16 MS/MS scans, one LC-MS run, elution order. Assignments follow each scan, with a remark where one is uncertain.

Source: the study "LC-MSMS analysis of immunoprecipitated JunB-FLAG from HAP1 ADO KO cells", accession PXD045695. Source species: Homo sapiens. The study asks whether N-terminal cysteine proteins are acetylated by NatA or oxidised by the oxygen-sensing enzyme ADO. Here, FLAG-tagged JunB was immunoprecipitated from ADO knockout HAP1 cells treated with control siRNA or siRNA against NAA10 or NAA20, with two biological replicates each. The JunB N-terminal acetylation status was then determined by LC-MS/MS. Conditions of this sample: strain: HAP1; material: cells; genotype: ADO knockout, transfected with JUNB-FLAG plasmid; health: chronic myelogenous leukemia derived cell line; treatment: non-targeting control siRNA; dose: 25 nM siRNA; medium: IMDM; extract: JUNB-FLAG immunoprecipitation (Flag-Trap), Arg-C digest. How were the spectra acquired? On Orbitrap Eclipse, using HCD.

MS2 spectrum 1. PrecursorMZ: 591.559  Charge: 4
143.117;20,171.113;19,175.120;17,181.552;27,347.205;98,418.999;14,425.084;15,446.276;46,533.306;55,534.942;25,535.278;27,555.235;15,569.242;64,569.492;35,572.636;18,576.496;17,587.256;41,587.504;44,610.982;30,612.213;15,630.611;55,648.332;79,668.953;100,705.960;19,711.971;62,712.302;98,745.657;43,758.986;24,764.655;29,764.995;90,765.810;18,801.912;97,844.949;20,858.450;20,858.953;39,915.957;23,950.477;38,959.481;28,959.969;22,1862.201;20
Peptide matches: none found

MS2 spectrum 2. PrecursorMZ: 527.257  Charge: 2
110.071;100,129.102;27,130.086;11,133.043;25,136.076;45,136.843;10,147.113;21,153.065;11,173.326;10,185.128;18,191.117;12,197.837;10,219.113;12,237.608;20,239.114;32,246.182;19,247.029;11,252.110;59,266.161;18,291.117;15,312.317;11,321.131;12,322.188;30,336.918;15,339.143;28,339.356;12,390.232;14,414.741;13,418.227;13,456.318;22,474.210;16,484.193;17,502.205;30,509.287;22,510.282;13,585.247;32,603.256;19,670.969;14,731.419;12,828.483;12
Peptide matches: unidentified

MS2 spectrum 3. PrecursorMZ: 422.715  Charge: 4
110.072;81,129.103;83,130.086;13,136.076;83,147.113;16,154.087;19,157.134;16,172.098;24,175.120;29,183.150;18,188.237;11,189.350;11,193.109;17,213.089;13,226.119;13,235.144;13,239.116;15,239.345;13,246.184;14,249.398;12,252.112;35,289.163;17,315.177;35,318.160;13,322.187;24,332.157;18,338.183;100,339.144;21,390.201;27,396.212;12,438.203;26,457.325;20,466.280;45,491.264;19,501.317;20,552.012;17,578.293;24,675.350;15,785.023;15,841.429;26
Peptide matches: no reliable match

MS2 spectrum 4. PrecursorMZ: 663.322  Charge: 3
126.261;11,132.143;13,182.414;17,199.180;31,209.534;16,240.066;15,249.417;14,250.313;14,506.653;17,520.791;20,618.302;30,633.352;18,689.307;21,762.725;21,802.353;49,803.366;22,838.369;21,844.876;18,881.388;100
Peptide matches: not identified

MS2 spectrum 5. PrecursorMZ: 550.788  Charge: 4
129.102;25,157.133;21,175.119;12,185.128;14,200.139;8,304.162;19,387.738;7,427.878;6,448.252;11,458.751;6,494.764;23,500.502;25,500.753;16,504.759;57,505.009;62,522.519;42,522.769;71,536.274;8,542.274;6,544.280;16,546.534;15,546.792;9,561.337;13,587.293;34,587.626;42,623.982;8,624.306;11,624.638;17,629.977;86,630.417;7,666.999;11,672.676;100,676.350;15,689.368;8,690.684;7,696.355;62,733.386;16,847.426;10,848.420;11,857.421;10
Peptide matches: {"LAKQEELERDLAQRSEER": "98%"}
Peaks accounted for: 175.12 -> y1, 304.16 -> y2, 494.76 -> y8^2+, 544.28 -> y13^3+, 587.29 -> y14^3+, 629.98 -> y15^3+, 672.68 -> y16^3+, 504.76 -> y16^4+, 696.36 -> y17^3+, 522.52 -> y17^4+, 185.13 -> b2, 857.42 -> y7-H2O, 157.13 -> a2, 546.53 -> parent-NH3^4+, 200.14 -> internal AK, 505.01 -> y16^4+ iso1, 522.77 -> y17^4+ iso1, 587.63 -> y14^3+ iso1

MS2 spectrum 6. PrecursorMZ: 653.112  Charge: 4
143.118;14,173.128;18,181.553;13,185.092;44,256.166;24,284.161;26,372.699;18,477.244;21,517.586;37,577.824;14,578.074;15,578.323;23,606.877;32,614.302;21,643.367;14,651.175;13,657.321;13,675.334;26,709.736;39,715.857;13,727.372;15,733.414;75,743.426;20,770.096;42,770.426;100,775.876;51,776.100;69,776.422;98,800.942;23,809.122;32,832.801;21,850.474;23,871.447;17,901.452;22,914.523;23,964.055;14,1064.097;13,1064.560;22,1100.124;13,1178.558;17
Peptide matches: unidentified
Seems to contain ions of: SLSKGDSPVTSPFQNYSSIHSQSR (4+, m/z 653.07): 477.24 -> y4, 614.30 -> y5, 675.33 -> b7, 871.45 -> b9, 901.45 -> y8, 1178.56 -> y10

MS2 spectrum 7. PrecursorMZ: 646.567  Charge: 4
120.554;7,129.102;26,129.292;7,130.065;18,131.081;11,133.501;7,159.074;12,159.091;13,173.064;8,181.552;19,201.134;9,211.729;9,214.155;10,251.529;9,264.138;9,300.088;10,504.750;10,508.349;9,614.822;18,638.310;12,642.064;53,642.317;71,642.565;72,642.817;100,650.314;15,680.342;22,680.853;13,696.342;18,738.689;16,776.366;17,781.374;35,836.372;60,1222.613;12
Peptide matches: no reliable match

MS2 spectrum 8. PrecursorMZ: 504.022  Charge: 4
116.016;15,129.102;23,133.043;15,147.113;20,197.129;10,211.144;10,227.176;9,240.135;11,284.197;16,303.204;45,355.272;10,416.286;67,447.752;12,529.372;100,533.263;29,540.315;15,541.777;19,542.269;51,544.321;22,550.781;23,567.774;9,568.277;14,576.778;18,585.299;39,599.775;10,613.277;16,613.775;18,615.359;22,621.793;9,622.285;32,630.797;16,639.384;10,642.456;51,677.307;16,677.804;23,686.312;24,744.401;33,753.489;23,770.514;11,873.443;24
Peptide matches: unassigned
Seems to contain ions of: LAVQQVEEAQQLR (3+, m/z 504.61): 284.20 -> b3, 540.32 -> b5, 544.32 -> y4, 615.36 -> y5, 639.38 -> b6, 744.40 -> y6, 873.44 -> y7

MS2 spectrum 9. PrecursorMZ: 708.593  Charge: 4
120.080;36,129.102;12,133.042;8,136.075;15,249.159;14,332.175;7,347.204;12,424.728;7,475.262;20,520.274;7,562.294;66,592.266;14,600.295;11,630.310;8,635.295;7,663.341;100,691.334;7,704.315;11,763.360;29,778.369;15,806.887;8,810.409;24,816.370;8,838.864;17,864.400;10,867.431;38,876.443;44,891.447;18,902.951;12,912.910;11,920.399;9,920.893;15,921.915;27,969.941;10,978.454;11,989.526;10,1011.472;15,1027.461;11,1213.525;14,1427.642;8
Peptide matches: {"LYKDDQLLDDGKTLGEC(+57.02)GFTSQTAR": "90%"}
Peaks accounted for: 347.20 -> y3, 475.26 -> y4, 562.29 -> y5, 663.34 -> y6, 332.18 -> y6^2+, 810.41 -> y7, 867.43 -> y8, 1027.46 -> y9, 1213.53 -> y11, 1427.64 -> y13, 778.37 -> y14^2+, 806.89 -> y15^2+, 864.40 -> y16^2+, 921.92 -> y17^2+, 978.45 -> y18^2+, 520.27 -> b4, 635.30 -> b5, 763.36 -> b6, 876.44 -> b7, 989.53 -> b8, 902.95 -> b16^2+, 1011.47 -> b18^2+, 912.91 -> y17-H2O^2+, 969.94 -> y18-NH3^2+, 249.16 -> a2, 120.08 -> imm F, 133.04 -> imm C(cam), 136.08 -> imm Y

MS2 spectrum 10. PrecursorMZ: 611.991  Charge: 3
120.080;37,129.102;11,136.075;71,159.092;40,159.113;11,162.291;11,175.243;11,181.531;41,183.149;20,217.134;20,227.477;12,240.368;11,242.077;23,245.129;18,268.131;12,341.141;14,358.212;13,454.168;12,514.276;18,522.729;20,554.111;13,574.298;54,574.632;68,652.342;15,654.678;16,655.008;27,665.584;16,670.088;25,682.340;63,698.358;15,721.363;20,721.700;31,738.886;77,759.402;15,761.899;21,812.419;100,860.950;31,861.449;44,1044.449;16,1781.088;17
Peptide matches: {"LPFLSAFERQQVENR": "90%"}
Peaks accounted for: 682.34 -> y11^2+, 738.89 -> y12^2+, 812.42 -> y13^2+, 860.95 -> y14^2+, 574.30 -> y14^3+, 358.21 -> b3, 183.15 -> a2, 120.08 -> imm F, 574.63 -> y14^3+ iso1, 861.45 -> y14^2+ iso1

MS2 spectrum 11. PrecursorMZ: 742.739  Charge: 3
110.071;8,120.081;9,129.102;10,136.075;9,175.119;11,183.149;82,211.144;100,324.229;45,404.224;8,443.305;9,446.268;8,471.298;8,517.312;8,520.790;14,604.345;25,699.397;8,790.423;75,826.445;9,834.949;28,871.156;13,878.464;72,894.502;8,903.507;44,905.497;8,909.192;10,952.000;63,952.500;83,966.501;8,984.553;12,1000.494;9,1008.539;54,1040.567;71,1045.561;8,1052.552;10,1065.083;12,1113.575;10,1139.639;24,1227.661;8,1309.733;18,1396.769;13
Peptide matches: no reliable match

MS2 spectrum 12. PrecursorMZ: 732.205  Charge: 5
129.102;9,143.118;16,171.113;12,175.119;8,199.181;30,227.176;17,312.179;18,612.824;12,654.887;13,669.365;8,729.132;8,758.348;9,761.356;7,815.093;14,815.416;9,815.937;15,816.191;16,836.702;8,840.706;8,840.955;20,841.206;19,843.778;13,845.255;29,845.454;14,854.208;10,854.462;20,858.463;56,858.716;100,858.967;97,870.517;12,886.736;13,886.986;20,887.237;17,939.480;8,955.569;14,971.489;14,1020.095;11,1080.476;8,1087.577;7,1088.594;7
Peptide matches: {"ILAVNGQDVRDATHQEAVSALLRPC(+57.02)LELSLLVR": "60%"}
Peaks accounted for: 175.12 -> y1, 870.52 -> y15^2+, 955.57 -> y17^2+, 1020.10 -> y18^2+, 1087.58 -> y29^3+, 227.18 -> b2, 199.18 -> a2

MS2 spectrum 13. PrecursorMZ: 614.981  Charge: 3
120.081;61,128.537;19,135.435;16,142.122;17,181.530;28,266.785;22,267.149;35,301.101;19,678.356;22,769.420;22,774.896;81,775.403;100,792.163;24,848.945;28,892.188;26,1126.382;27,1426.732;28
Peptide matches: {"FFNSVRLWDFIENR": "60%"}
Peaks accounted for: 678.36 -> y5, 774.90 -> y12^2+, 267.15 -> a2, 120.08 -> imm F, 775.40 -> y12^2+ iso1

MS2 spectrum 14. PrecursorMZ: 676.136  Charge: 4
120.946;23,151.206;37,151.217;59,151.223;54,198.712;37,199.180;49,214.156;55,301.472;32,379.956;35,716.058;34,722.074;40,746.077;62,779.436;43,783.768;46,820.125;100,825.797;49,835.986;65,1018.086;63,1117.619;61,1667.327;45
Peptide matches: {"ILQIAESYLIVSDKARDAAAVLVSR": "60%"}
Peaks accounted for: 779.44 -> y15^2+, 835.99 -> y16^2+, 1117.62 -> y21^2+, 825.80 -> y23^3+, 199.18 -> a2

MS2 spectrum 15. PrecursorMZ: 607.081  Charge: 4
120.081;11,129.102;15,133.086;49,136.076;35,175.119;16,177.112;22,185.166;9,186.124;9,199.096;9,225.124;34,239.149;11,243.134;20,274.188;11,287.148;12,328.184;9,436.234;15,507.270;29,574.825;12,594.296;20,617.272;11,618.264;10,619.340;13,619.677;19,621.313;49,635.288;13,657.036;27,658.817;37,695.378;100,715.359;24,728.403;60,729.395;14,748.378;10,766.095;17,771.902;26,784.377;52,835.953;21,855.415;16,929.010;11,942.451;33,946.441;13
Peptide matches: {"(+42.01)-SLVDLGKKLLEAARAGQDDEVR": "99%"}
Peaks accounted for: 175.12 -> y1, 274.19 -> y2, 594.30 -> y11^2+, 658.82 -> y12^2+, 715.36 -> y13^2+, 771.90 -> y14^2+, 835.95 -> y15^2+, 619.34 -> y17^3+, 657.04 -> y18^3+, 695.38 -> y19^3+, 728.40 -> y20^3+, 766.10 -> y21^3+, 574.83 -> y21^4+, 243.13 -> b2, 225.12 -> b2-H2O, 186.12 -> internal GK, 619.68 -> y17^3+ iso1
Probably mixed in: QMLFDLESAYNAFNR (3+, m/z 606.95): 436.23 -> y3, 507.27 -> y4, 621.31 -> y5, 635.29 -> b5, 748.38 -> b6, 784.38 -> y6, 855.42 -> y7, 942.45 -> y8

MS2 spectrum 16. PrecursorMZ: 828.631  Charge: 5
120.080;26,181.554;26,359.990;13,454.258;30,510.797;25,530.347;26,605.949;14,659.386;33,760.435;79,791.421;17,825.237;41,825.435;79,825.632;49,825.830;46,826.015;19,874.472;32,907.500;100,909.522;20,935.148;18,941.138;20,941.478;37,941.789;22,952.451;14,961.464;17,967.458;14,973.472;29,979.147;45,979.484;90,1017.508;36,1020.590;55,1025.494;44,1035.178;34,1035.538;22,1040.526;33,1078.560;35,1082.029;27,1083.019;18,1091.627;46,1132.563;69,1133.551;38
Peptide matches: unidentified